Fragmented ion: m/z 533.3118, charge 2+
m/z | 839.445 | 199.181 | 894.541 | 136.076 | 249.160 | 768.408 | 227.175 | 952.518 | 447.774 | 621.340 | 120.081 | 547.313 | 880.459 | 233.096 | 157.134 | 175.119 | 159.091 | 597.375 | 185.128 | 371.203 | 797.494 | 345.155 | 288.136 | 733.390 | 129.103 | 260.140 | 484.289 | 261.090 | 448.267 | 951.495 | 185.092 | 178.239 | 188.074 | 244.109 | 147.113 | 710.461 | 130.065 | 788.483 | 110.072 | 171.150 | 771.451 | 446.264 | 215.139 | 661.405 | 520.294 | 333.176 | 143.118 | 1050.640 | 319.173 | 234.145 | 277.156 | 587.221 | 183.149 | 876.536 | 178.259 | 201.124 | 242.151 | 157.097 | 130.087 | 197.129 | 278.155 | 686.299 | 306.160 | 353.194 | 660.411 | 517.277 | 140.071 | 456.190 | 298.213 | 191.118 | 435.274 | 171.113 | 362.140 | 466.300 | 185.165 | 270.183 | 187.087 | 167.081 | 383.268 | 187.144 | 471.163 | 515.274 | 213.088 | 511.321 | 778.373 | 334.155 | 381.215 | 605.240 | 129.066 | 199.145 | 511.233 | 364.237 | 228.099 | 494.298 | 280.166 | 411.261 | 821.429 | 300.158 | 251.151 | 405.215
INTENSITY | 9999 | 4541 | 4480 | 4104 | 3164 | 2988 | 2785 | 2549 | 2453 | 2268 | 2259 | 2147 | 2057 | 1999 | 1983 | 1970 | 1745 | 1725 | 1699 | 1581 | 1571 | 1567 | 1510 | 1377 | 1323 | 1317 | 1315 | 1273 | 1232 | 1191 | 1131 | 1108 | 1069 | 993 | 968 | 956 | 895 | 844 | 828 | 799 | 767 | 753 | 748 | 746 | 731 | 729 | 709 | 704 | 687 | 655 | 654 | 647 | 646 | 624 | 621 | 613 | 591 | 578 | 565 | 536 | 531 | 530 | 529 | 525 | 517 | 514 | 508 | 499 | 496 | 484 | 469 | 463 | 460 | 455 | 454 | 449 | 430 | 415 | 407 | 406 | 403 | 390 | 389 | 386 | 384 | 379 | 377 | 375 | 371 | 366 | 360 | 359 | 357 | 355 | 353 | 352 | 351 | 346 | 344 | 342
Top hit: ILAFTTLMR
Certainty: almost certain
Modified residues: none
Bonds covered: 6 of 8
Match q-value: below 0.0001
Measured neutral mass: 1064.609 Da
Fragment annotation: Imm-F 120.081; y(1) 175.119; a(2) 199.181; b(2) 227.175; b(3) 298.213; y(2) 306.160; y(4) 520.294; y(5) 621.340; y(6) 768.408; y(7)-H2O 821.429; y(7) 839.445

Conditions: The sample analysed here came from Moorella thermoacetica ATCC 39073. Sample conditions: strain: ATCC 39073. The digesting enzyme was trypsin. Fragmentation: HCD; instrument: Orbitrap Fusion Lumos.